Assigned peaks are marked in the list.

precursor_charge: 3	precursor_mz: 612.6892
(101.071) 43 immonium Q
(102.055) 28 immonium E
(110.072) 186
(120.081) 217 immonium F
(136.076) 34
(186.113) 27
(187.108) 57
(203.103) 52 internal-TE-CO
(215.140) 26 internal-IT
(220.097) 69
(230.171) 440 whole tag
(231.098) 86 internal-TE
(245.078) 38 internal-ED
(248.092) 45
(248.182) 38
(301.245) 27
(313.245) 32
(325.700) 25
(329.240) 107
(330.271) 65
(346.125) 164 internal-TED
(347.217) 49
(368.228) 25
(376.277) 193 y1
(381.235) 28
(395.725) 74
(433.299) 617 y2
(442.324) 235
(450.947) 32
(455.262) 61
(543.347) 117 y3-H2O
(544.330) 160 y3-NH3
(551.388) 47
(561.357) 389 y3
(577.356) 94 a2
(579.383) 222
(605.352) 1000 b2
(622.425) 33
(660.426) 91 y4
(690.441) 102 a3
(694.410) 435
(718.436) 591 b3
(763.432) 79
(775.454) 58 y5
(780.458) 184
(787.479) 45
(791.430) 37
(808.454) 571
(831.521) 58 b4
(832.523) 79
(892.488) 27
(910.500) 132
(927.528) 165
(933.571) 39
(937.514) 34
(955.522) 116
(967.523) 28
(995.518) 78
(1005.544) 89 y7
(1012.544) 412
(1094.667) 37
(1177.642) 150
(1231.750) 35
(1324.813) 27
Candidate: (tmt)-FK(succ)LITEDVQGK(tmt)
ID confidence: 90%
Alternative assignments: none
PTMs: a TMT 6/10/11-plex tag on the N-terminus, succinylation on K2 and a TMT 6/10/11-plex tag on K11 | Monoisotopic mass: 1835.0446 Da | Mass error: +0.6 ppm | Matched intensity: 52% | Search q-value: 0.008 | Protein match: Small ribosomal subunit protein eS1 (RPS3A, P61247) | Precursor neutral mass: 1835.046 Da | Order taken from the database: F1-K2, T5-E6

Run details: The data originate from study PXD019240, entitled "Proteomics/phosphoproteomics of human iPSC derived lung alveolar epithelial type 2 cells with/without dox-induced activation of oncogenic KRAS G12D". Taxonomy: Homo sapiens. Recorded for this sample: strain: iPSC line with NKX2-1 GFP and SFTPC tdTomato reporters; material: iPSC-derived alveolar epithelial type 2 cells; genotype: doxycycline-inducible KRAS G12D in AAVS1; extract: whole proteome; tmt mix: doxycycline vs vehicle. The peptides come from proteins digested with trypsin. Spectrometer: Q Exactive HF-X. Note that fragments of known charge are reported as if singly charged.